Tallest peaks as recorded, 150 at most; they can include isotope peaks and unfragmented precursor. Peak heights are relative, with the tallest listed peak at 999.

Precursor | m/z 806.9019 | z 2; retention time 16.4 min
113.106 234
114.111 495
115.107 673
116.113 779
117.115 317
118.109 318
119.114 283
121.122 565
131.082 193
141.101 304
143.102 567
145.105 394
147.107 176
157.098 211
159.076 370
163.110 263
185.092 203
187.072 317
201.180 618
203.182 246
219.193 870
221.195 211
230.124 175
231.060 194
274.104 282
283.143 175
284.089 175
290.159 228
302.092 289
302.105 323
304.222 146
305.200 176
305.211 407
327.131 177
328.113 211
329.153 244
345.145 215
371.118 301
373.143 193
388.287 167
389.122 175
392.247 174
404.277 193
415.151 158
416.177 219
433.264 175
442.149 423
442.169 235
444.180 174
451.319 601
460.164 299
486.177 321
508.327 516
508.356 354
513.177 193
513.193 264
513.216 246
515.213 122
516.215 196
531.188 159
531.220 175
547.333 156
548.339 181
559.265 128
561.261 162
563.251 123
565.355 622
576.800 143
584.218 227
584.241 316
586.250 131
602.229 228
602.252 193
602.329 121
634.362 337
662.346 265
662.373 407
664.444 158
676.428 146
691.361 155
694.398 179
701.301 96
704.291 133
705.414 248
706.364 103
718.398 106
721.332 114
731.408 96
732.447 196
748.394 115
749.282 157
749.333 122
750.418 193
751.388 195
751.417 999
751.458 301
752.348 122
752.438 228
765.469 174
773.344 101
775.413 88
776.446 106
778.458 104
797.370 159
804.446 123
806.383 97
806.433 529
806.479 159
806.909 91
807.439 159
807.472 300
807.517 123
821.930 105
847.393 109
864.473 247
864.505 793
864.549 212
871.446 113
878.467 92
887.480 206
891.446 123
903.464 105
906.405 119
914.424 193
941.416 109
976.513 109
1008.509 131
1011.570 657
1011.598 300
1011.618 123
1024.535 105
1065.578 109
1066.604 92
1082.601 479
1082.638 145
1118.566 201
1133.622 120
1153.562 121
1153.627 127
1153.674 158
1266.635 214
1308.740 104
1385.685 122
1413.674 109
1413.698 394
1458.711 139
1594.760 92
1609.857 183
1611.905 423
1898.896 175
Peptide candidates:
- SADDAAAFIGENK(itraq8) (confidence 0.99)
Modifications: an iTRAQ 8-plex tag on K13
Elemental formula: C62[13C]7H109N18[15N]O25
Calculated monoisotopic mass: 1611.8047 Da
Mass error: -9.6 ppm
Intensity explained: 33%
Bond coverage: 11 of 12
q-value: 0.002
Protein's organism: Arachis hypogaea
Observed mass: 1611.789 Da
Fragment ions:
113.106  reporter
114.111  reporter
115.107  reporter
116.113  reporter
117.115  reporter
118.109  reporter
119.114  reporter
121.122  reporter
131.082  a2+
159.076  b2+
274.104  b3+
305.211  intact tag
371.118  b4-H2O+
389.122  b4+
442.149  b5-H2O+
451.319  y1+
460.164  b5+
513.193  b6-H2O+
548.339  y2-NH3+
565.355  y2+
584.241  b7-H2O+
602.252  b7+
694.398  y3+
751.417  y4+
806.909  parent++
864.505  y5+
1011.570  y6+
1065.578  y7-NH3+
1082.601  y7+
1153.674  y8+

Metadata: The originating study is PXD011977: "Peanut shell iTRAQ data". The sample material stems from Arachis hypogaea. Sample conditions: run type: fraction series; material: shell; extract: high-pH reversed-phase peptide fraction; itraq channels: mixed treatment conditions. The protease used was trypsin. Spectrometer: TripleTOF 5600.